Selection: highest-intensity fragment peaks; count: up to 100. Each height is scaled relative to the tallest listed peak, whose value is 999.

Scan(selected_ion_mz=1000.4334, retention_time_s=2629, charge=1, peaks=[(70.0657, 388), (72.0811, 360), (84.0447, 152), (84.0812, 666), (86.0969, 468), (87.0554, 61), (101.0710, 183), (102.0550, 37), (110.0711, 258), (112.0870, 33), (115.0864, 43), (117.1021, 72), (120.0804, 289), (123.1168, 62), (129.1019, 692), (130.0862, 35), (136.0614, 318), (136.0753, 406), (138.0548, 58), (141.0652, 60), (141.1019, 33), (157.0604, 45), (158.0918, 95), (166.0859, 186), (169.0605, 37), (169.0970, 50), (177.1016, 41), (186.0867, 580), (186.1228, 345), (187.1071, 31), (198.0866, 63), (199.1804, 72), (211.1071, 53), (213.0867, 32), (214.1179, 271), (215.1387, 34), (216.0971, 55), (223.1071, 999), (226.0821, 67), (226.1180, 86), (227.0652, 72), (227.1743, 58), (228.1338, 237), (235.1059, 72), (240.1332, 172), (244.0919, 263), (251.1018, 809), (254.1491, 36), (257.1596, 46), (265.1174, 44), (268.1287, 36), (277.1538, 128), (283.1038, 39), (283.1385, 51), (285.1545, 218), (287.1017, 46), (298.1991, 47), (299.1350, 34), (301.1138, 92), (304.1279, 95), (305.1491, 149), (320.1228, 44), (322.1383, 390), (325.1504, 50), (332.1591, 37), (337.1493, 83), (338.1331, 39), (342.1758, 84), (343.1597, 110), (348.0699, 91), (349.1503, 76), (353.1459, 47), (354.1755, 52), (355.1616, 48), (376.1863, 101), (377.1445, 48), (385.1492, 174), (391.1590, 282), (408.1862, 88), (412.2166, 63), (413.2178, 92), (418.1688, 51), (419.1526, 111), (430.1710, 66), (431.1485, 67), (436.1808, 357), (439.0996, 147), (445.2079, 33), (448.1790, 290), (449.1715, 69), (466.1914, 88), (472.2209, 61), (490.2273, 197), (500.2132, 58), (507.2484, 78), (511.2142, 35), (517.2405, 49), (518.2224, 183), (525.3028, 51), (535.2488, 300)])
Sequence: SYANVQDGF
P(correct): 0.99
Mods: none; Chemical formula: C44H61N11O16; Mass error: -3.6 ppm; Backbone bonds with an ion: 7 of 8; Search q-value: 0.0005; Source protein: Ankyrin repeat domain-containing protein 22 (ANKRD22, Q5VYY1); Residues: 30-38; Species: Homo sapiens; Measured neutral mass: 999.426 Da
Ion assignments: V immonium = 72.0811, Q-NH3 immonium = 84.0447, N immonium = 87.0554, Q immonium = 101.0710, F immonium = 120.0804, Y immonium = 136.0753, y1+ = 166.0859, y2+ = 223.1071, b2+ = 251.1018, internal-ANV = 285.1545, internal-QDG = 301.1138, y3-H2O+ = 320.1228, b3+ = 322.1383, y3+ = 338.1331, internal-NVQ = 342.1758, internal-VQD = 343.1597, internal-YAN = 349.1503, a4+ = 408.1862, b4-H2O+ = 418.1688, b4-NH3+ = 419.1526, b4+ = 436.1808, y4-H2O+ = 448.1790, y4+ = 466.1914, b5-H2O+ = 517.2405, b5-NH3+ = 518.2224, b5+ = 535.2488

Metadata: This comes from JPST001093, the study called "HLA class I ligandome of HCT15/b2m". The sample derives from Homo sapiens. Protease: none. Spectra from Q Exactive.